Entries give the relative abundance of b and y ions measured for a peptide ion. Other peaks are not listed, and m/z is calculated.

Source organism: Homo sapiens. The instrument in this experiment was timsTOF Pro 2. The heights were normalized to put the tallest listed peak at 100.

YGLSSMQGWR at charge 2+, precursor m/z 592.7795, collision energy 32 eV
<pre>
334.176/23 [b3]
361.198/19 [y2]
418.220/42 [y3]
421.208/16 [b4]
546.278/20 [y4]
677.319/15 [y5]
764.351/31 [y6]
767.339/4 [b7]
851.383/100 [y7]
964.467/22 [y8]
1021.488/32 [y9]
</pre>

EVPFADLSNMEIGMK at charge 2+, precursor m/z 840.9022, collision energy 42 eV
<pre>
335.175/100 [y3]
448.259/44 [y4]
473.239/21 [b4]
544.277/27 [b5]
577.301/11 [y5]
659.304/29 [b6]
708.342/4 [y6]
772.388/27 [b7]
822.385/52 [y7]
859.420/35 [b8]
909.417/83 [y8]
973.463/27 [b9]
1022.501/31 [y9]
1104.503/26 [b10]
1137.528/39 [y10]
1208.565/46 [y11]
1233.546/28 [b11]
1355.633/24 [y12]
1452.686/31 [y13]
</pre>

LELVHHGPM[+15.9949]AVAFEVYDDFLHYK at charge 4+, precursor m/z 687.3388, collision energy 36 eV
<pre>
310.176/36 [y2]
411.711/69 [y6^2]
447.235/43 [y3]
600.813/91 [b11^2]
636.332/8 [b12^2]
709.866/63 [b13^2]
729.404/46 [b6]
774.387/58 [b14^2]
786.426/31 [b7]
883.478/100 [b8]
937.441/37 [y7]
1100.505/57 [y8]
1200.619/72 [b11]
</pre>

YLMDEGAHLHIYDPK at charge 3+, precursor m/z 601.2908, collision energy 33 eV
<pre>
244.166/83 [y2]
522.256/47 [y4]
575.804/100 [y10^2]
584.266/47 [b10^2]
635.340/64 [y5]
640.325/69 [y11^2]
640.808/45 [b11^2]
697.839/99 [y12^2]
763.359/89 [y13^2]
772.399/52 [y6]
779.853/57 [b13^2]
819.901/55 [y14^2]
885.483/70 [y7]
1022.542/49 [y8]
1030.466/7 [b9]
1093.579/31 [y9]
1167.525/18 [b10]
1280.609/24 [b11]
</pre>

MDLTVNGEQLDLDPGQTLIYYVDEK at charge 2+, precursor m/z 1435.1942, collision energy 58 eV
<pre>
391.182/74 [y3]
490.251/100 [y4]
653.314/95 [y5]
816.377/43 [y6]
860.382/93 [b8]
929.461/47 [y7]
1216.551/27 [b11]
1444.662/26 [b13]
1653.837/61 [y14]
</pre>

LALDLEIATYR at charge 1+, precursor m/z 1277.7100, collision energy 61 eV
<pre>
413.239/94 [b4]
526.324/100 [b5]
655.366/71 [b6]
752.394/59 [y6]
865.478/63 [y7]
940.535/62 [b9]
</pre>

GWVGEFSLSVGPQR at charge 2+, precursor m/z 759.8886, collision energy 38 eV
<pre>
244.108/48 [b2]
343.176/35 [b3]
400.198/32 [b4]
400.230/25 [y3]
457.252/100 [y4]
529.241/18 [b5]
556.320/51 [y5]
643.352/52 [y6]
676.309/41 [b6]
756.436/62 [y7]
763.341/27 [b7]
843.468/61 [y8]
876.425/10 [b8]
990.537/41 [y9]
1119.547/32 [b11]
1119.579/25 [y10]
1176.601/33 [y11]
1275.669/20 [y12]
1344.658/11 [b13]
</pre>